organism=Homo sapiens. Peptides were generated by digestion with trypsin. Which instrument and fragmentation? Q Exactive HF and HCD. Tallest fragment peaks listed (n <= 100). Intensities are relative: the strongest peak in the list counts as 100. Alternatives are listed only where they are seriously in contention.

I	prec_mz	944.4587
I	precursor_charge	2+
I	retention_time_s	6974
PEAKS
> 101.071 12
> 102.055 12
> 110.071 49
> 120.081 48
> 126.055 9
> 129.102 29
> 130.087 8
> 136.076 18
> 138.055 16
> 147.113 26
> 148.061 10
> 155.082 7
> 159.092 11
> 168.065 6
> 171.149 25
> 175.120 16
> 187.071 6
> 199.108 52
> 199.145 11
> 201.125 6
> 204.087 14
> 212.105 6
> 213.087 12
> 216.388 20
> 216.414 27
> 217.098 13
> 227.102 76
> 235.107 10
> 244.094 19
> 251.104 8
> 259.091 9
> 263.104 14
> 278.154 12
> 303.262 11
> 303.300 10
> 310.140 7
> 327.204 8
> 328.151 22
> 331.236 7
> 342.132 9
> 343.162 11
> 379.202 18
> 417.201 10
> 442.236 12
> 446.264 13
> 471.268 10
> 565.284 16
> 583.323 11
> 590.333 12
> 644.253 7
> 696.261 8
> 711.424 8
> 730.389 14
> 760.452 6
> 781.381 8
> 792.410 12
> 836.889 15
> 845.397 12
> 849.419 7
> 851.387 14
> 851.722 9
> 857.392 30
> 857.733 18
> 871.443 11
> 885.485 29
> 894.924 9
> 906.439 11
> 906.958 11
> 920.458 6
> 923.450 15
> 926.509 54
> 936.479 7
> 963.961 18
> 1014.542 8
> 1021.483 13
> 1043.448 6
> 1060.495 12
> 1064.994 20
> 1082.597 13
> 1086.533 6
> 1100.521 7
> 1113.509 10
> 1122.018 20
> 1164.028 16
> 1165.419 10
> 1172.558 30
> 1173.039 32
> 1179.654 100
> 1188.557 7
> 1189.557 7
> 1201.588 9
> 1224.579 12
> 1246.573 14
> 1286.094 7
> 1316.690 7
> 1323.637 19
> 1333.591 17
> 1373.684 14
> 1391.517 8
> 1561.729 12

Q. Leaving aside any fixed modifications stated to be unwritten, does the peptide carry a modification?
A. No, none.

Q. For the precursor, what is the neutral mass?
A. Taking the proton mass 1.00728 off the m/z and then multiplying by 2 gives 1886.903 Da.

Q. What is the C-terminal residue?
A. Lysine, symbol K.

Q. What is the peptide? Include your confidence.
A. VVQDLSGEHMGAVWTMK
Match confidence: secure
Runners-up: -

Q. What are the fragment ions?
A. 101.071 Q immonium, 102.055 E immonium, 110.071 H immonium, 129.102 y1-H2O, 130.087 y1-NH3, 147.113 y1, 159.092 W immonium, 171.149 a2, 199.145 b2, 278.154 y2, 327.204 b3, 343.162 internal VQD, 379.202 y3, 442.236 b4, 565.284 y4, 792.410 y7, 836.889 y15-NH3++, 845.397 y15++, 894.924 y16++, 906.439 y8-NH3, 923.450 y8, 1060.495 y9, 1189.557 y10, 1224.579 b12, 1246.573 y11, 1323.637 b13, 1333.591 y12, 1561.729 y14
Likely also present: FDPETNSDDAC(+57.02)TYHPGVPVFHDALK (3+, m/z 944.76): 263.104 b2, 331.236 y3, 446.264 y4, 583.323 y5, 730.389 y6, 926.509 y8, 1082.597 y10, 1179.654 y11